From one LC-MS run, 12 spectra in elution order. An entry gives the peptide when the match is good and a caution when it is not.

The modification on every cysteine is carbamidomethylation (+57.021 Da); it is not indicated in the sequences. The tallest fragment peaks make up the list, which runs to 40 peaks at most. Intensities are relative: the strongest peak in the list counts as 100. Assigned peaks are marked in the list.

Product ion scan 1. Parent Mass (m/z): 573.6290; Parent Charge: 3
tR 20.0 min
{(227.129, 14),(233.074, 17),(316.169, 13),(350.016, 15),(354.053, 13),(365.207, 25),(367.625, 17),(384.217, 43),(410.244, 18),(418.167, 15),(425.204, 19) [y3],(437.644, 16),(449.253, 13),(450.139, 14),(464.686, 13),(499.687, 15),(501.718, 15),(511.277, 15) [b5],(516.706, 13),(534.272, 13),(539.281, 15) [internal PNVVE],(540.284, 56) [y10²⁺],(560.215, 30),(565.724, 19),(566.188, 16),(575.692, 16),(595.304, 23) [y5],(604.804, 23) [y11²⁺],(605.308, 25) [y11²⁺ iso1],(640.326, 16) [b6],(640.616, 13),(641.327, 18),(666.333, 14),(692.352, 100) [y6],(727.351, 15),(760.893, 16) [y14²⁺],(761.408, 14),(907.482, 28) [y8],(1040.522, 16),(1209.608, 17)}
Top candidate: TPNVVEATSKPGLYDK - 90%

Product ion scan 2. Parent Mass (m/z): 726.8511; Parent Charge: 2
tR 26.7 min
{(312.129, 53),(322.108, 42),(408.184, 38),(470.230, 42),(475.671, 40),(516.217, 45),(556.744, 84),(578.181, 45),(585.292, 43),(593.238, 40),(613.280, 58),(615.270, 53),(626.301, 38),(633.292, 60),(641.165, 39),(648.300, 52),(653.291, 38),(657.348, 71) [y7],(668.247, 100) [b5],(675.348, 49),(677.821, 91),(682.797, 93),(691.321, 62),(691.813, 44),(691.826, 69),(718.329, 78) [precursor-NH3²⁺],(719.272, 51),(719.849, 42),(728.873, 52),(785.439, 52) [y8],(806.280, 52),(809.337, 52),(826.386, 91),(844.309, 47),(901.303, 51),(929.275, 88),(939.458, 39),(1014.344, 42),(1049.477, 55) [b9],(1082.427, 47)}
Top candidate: YEDLM[Oxidation]KPGVTNLG - 90%

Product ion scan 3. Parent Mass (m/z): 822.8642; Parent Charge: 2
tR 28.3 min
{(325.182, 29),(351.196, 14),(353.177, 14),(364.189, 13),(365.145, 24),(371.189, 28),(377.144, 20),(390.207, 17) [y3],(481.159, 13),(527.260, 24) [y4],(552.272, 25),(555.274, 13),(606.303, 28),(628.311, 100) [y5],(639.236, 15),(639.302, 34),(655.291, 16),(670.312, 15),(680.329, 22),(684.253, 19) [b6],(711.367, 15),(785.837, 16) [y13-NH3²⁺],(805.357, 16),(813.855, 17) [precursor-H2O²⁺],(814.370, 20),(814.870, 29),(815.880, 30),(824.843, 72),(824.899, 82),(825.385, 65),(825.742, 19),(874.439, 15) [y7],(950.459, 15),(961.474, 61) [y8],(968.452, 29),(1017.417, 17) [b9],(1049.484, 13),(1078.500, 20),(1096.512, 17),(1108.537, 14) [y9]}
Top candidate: GSYNDFSFVTHTNR - 90%

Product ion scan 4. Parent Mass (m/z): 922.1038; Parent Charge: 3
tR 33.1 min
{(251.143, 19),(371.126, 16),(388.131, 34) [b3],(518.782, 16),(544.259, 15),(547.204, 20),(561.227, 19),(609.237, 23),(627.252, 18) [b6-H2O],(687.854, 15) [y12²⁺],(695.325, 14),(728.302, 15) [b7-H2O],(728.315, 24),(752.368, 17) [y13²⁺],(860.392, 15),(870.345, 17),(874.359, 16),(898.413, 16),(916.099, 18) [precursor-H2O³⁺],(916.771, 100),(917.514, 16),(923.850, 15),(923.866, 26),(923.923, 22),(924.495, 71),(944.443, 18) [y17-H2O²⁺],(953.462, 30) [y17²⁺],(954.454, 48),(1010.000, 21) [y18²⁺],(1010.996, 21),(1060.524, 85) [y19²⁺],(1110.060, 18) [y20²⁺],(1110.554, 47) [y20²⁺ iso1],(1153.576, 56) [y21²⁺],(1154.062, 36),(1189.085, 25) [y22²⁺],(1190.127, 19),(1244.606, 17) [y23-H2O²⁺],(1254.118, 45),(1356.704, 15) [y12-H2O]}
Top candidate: EEEASVTILDSSEEDKEKEEVAAVK - 90%

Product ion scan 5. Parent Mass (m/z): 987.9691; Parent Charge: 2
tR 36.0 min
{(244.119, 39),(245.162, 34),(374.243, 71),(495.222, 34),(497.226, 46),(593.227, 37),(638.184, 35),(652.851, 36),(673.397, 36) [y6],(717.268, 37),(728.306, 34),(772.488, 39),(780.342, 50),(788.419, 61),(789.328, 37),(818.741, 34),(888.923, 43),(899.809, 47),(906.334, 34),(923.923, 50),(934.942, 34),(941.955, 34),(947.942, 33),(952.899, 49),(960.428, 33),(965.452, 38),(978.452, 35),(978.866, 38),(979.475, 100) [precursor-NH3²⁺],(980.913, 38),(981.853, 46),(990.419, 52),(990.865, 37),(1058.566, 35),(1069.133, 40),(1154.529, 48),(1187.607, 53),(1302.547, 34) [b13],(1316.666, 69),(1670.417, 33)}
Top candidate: DPSSGSVAEMNNLLDNIAK - 60% or MEDVETASRGASPLQEVR - 5%
The fragments do not clearly separate these candidates.

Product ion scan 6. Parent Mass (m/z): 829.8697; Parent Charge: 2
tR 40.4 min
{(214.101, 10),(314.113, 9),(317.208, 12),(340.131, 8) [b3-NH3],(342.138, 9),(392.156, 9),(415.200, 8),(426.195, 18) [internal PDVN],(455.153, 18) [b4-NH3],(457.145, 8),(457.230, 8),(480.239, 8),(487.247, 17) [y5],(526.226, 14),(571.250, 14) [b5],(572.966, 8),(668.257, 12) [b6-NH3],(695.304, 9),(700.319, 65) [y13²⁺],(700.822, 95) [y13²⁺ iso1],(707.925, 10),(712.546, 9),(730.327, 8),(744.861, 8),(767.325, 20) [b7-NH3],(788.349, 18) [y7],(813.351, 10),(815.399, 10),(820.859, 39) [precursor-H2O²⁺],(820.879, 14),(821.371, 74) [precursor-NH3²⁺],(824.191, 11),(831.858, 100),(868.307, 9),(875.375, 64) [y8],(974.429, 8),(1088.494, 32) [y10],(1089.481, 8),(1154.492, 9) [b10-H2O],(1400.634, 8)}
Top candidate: QMPDVNVSWDGEGPK - 90%

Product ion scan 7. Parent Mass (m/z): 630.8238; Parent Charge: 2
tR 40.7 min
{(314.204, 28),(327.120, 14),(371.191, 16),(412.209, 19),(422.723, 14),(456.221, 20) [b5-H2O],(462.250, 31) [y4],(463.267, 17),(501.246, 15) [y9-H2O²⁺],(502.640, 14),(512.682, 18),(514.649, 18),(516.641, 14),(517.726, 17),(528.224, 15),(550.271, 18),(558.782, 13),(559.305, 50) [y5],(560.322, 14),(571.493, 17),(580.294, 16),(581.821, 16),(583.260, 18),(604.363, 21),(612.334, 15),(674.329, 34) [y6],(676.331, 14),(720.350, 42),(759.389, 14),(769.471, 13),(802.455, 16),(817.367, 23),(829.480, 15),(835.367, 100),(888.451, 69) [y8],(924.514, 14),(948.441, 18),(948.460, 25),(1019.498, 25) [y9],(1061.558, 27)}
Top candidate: GALMTIDPSLDK - 90%

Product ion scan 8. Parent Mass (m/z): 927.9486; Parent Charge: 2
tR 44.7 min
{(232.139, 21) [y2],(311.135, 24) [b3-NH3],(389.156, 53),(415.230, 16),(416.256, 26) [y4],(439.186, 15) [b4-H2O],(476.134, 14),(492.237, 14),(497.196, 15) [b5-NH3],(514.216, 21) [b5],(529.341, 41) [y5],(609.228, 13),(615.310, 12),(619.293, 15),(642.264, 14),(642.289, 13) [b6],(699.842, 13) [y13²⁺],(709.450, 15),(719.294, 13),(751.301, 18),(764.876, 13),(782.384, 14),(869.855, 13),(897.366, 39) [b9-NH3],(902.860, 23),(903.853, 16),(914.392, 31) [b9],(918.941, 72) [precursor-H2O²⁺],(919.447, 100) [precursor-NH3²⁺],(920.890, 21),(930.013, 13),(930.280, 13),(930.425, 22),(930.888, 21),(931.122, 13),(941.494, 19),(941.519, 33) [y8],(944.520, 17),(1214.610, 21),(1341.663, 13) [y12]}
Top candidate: QQAEGQSGQPWELALGR - 90%

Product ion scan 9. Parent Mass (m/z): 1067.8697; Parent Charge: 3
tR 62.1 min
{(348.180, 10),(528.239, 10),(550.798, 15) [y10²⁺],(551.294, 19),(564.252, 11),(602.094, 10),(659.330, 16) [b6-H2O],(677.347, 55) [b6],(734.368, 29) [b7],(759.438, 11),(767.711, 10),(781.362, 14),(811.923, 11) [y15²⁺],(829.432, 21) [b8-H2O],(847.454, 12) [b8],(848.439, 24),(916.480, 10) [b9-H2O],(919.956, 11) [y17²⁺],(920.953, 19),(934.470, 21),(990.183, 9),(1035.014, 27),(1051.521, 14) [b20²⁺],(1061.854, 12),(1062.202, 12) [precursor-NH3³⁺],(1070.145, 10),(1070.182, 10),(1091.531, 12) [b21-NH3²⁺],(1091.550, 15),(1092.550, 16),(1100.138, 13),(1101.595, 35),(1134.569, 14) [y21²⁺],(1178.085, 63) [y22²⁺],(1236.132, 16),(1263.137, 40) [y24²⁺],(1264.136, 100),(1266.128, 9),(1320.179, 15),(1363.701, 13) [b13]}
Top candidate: FSLESLGISSLQTSEHGTVQPGETIQSQIK - 60%

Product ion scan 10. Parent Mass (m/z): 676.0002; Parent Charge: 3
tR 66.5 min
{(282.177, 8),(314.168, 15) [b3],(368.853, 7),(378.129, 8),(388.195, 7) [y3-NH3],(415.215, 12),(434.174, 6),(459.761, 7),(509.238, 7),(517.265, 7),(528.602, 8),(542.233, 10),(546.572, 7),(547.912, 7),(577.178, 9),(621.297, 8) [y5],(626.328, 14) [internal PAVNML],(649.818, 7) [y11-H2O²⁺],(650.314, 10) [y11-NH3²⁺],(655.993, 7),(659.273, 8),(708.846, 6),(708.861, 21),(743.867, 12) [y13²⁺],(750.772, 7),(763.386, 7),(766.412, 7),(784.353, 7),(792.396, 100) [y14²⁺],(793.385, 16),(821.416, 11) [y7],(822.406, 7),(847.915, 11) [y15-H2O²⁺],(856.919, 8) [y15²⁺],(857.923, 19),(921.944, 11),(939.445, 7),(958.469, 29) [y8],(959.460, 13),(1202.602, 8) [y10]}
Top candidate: ALEEPAVNMLHTVTDMVR - 90%

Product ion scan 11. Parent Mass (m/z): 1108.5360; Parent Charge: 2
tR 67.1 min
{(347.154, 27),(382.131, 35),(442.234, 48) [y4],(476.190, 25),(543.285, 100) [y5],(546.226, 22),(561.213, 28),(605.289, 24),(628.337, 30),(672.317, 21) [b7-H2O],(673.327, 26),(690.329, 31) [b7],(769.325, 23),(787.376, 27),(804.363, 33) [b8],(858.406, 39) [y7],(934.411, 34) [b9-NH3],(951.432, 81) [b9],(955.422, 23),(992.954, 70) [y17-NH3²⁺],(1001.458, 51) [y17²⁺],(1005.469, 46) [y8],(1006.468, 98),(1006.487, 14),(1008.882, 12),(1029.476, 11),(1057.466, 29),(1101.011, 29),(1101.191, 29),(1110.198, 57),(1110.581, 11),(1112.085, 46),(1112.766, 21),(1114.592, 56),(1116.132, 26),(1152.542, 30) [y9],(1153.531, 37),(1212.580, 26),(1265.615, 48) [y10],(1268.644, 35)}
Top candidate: TITGSETNFLFFWETHGTK - 90%

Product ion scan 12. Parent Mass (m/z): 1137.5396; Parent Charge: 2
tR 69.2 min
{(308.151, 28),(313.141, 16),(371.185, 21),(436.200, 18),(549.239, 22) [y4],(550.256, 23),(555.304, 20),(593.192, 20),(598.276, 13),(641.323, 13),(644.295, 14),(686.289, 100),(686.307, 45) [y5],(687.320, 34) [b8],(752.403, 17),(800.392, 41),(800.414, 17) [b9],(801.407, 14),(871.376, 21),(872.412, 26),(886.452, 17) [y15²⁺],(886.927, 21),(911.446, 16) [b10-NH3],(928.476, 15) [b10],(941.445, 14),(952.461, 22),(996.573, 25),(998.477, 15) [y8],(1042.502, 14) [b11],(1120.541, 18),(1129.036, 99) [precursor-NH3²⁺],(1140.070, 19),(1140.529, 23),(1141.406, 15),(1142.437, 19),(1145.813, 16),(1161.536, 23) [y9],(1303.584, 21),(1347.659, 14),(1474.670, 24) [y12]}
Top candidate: GTGSAEALLQNAYQAIHNEMR - 90%

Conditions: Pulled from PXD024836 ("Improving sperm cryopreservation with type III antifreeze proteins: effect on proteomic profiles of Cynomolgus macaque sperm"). The digesting enzyme was trypsin. Mass spectrometer used: timsTOF Pro.